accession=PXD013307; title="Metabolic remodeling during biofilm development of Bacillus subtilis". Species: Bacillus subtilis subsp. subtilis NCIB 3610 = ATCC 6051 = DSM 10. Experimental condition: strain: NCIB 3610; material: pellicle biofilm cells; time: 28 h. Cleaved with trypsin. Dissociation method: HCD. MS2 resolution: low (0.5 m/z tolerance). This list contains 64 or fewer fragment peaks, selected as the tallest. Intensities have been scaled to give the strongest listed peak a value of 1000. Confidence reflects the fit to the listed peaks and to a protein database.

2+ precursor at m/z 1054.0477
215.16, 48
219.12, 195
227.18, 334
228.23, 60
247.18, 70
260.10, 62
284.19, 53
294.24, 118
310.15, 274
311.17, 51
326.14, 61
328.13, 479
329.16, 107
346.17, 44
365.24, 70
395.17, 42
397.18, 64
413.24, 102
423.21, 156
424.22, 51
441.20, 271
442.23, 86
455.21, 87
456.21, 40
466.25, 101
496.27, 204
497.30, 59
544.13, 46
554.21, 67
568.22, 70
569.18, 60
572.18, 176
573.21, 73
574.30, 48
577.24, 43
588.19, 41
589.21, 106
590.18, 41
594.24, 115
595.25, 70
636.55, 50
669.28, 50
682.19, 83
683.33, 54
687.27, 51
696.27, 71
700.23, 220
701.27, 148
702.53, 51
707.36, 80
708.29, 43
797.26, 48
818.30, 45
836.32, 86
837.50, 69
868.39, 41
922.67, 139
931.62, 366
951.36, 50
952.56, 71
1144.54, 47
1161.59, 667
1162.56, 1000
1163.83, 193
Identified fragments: 219.12 a2, 247.18 b2, 294.24 y2, 326.14 b3-H2O, 365.24 y3, 455.21 b4-H2O, 466.25 y4, 577.24 y5-NH3, 594.24 y5, 669.28 b6-H2O, 687.27 b6, 707.36 y6, 708.29 y6 M+1, 836.32 y7, 951.36 y8, 1144.54 y10-NH3, 1161.59 y10
Interpretation: FVPETLMQPLDEIQTAFK, 99%
Calculated mass: 2106.0707 Da; Intensity explained: 24%; Bond coverage: 10 of 17; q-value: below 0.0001; Taxon: Bacillus subtilis; Measured neutral mass: 2106.081 Da; Order not fixed by the main ion series: F1-V2, P3-L6, M7-Q8, P9-L10, F17-K18